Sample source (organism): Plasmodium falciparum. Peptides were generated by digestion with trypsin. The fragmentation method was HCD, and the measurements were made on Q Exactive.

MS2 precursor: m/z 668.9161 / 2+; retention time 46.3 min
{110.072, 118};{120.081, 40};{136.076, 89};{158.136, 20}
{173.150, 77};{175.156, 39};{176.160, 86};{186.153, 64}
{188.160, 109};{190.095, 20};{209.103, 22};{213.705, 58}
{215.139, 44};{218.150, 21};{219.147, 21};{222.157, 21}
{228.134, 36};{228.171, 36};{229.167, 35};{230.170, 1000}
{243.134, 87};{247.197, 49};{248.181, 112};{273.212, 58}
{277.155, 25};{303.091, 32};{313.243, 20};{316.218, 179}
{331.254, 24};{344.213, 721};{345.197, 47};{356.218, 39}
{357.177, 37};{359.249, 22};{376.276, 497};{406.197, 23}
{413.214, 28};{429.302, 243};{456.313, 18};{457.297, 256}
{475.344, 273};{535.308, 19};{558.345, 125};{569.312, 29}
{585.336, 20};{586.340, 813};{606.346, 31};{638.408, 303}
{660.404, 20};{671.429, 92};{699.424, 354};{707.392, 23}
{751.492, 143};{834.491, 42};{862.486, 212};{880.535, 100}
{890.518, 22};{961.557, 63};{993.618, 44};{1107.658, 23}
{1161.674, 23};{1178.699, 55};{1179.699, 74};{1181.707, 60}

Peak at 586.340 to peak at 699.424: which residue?
The gap equals 113.084 and corresponds to leucine or isoleucine (L/I), which has a residue mass of 113.084.

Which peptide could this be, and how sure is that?
1. (tmt)-NIEIYVK(tmt) (almost certain)

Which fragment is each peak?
[(376.28, "y1"), (475.34, "y2"), (638.41, "y3"), (751.49, "y4"), (880.54, "y5"), (993.62, "y6"), (344.21, "b1"), (457.30, "b2"), (586.34, "b3"), (699.42, "b4"), (862.49, "b5"), (961.56, "b6"), (359.25, "y1-NH3"), (569.31, "b3-NH3"), (316.22, "a1"), (429.30, "a2"), (558.35, "a3"), (671.43, "a4"), (834.49, "a5"), (660.40, "precursor-NH3++"), (215.14, "int(IE-CO)"), (243.13, "int(IE)"), (277.16, "int(IY)"), (356.22, "int(IEI)"), (406.20, "int(EIY)"), (136.08, "Y immonium"), (230.17, "cleaved tag")]

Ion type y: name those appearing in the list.
y1, y2, y3, y4, y5 and y6.